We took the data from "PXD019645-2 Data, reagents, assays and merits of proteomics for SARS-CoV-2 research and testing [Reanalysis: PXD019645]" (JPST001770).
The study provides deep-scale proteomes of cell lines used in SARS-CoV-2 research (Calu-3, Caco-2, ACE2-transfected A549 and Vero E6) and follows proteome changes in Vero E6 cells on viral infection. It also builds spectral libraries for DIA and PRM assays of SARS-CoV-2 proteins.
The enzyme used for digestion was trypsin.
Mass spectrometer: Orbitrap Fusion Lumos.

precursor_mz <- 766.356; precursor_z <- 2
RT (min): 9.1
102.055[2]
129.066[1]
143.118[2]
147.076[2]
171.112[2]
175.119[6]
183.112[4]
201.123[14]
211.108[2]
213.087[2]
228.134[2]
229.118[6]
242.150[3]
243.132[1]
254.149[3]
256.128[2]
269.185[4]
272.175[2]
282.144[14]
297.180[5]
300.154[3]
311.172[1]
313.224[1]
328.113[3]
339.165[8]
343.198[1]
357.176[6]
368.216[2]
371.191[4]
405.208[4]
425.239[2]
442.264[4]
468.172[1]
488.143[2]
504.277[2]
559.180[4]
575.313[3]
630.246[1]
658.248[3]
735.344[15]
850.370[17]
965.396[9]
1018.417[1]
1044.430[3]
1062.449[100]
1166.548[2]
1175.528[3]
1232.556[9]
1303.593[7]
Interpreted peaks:
mz,ion
1062.449,y9
850.370,y7
735.344,y6
201.123,a2
282.144,b3-H2O
965.396,y8
1232.556,y11
339.165,b4-H2O
1303.593,y12
175.119,y1
229.118,b2
357.176,b4
405.208,y3
559.180,PDDC[Carbamidomethyl]A internal
1044.430,y9-H2O
1175.528,y10
242.150,AGL internal
300.154,b3
575.313,y5
328.113,PDD internal
658.248,PDDC[Carbamidomethyl]AV internal
211.108,b2-H2O
143.118,VA-CO internal
102.055,a1
504.277,y4
228.134,VAG internal
213.087,PD internal
171.112,VA internal
488.143,PDDC[Carbamidomethyl] internal
129.066,AG internal
Possible peptides:
1. EVAGLPDDC[Carbamidomethyl]AVTER (very high)
Monoisotopic mass: 1530.6984 Da | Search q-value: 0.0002 | Observed mass: 1530.697 Da | Order not shown by the fragments: E1-V2, T12-E13